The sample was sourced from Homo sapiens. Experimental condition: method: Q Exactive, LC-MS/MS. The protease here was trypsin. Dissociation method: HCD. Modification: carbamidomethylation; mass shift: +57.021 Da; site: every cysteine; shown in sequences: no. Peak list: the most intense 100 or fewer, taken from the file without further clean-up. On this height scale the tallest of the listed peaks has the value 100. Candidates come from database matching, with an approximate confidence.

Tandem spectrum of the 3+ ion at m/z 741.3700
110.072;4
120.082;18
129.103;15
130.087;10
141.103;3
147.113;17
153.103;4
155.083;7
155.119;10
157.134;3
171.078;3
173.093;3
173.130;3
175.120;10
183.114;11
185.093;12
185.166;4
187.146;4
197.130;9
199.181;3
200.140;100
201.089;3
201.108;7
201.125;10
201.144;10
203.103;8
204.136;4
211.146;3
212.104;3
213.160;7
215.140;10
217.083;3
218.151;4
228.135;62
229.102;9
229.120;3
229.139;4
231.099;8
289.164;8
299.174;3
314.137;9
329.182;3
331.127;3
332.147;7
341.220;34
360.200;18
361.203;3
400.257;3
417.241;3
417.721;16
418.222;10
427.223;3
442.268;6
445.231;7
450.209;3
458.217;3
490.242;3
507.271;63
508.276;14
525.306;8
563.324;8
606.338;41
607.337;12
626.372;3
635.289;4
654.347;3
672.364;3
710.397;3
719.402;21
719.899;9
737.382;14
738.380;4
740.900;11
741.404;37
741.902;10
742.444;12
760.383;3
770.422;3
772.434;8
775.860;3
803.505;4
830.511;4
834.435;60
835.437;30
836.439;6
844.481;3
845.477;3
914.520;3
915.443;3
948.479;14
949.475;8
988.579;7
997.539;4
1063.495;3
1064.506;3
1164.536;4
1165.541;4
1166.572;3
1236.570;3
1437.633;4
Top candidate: NIITTELN[Deamidated]SATDNPMVFANR
Confidence: 95%
PTMs: deamidation on N8; Elemental formula: C94H152N26O34S; Monoisotopic mass: 2221.0685 Da; Precursor error: +8.8 ppm; Protein: Histidine ammonia-lyase (HAL, P42357); Location: 416-435
Fragment ions: 120.082 -> immonium F | 155.083 -> AT-H2O internal | 173.093 -> AT internal | 175.120 -> y1 | 185.093 -> TT-H2O internal | 187.146 -> IT-CO internal | 197.130 -> IT-H2O internal | 200.140 -> a2 | 201.108 -> PM-CO internal | 201.125 -> LN[Deamidated]-CO internal | 203.103 -> TT internal | 212.104 -> NP internal | 215.140 -> IT internal | 217.083 -> TD internal | 228.135 -> b2 | 229.102 -> PM internal | 229.120 -> LN[Deamidated] internal | 229.139 -> b2 M+1 | 231.099 -> TE internal | 289.164 -> y2 | 314.137 -> TTE-H2O internal | 331.127 -> TDN internal | 332.147 -> TTE internal | 341.220 -> b3 | 360.200 -> y3 | 361.203 -> y3 M+1 | 417.721 -> y7(2+) | 418.222 -> y7(2+) M+1 | 442.268 -> b4 | 445.231 -> ITTE internal | 490.242 -> y4-NH3 | 507.271 -> y4 | 508.276 -> y4 M+1 | 525.306 -> b5-H2O | 606.338 -> y5 | 607.337 -> y5 M+1 | 654.347 -> b6-H2O | 672.364 -> b6 | 737.382 -> y6 | 738.380 -> y6 M+1 | 834.435 -> y7 | 835.437 -> y7 M+1 | 836.439 -> y7 M+2 | 948.479 -> y8 | 949.475 -> y8 M+1 | 1063.495 -> y9 | 1064.506 -> y9 M+1